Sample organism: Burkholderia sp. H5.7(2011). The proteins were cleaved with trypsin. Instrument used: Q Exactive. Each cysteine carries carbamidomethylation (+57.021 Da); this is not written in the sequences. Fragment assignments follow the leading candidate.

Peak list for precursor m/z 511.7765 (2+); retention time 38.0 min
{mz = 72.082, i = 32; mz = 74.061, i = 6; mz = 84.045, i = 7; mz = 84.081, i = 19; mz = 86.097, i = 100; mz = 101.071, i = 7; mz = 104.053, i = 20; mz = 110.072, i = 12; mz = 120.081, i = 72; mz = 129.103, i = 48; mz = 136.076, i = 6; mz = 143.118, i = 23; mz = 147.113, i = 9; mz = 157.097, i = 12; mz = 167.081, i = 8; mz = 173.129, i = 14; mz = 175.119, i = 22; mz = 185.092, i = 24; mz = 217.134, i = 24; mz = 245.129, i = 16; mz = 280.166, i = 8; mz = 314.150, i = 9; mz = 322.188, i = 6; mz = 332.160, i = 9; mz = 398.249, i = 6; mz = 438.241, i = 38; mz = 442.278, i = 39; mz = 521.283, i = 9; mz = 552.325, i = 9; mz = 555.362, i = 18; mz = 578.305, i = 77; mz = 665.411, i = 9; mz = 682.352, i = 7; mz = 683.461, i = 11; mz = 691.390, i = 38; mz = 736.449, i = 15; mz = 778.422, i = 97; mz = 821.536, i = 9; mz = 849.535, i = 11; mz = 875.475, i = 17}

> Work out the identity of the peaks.
84.05 → immonium Q-NH3
86.10 → immonium L/I
101.07 → immonium Q
120.08 → immonium F
157.10 → PS-CO internal
167.08 → PS-H2O internal
175.12 → y1
185.09 → PS internal
217.13 → a2
245.13 → b2
314.15 → b3-H2O
322.19 → y2
332.16 → b3
438.24 → y8++
521.28 → y4
578.31 → y5
691.39 → y6
778.42 → y7
875.48 → y8

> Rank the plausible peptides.
FPSIGAQFR
How sure: high, 99%

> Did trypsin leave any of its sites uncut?
No, none.

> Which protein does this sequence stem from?
PrnC (prnC, Q9RPG5, Burkholderia cepacia), residues 295 to 303 (shared; other genes: 4).

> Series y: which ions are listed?
y1, y2, y4, y5, y6, y7 and y8.

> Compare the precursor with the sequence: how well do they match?
We calculate m/z 511.7745, so the error is +3.8 ppm.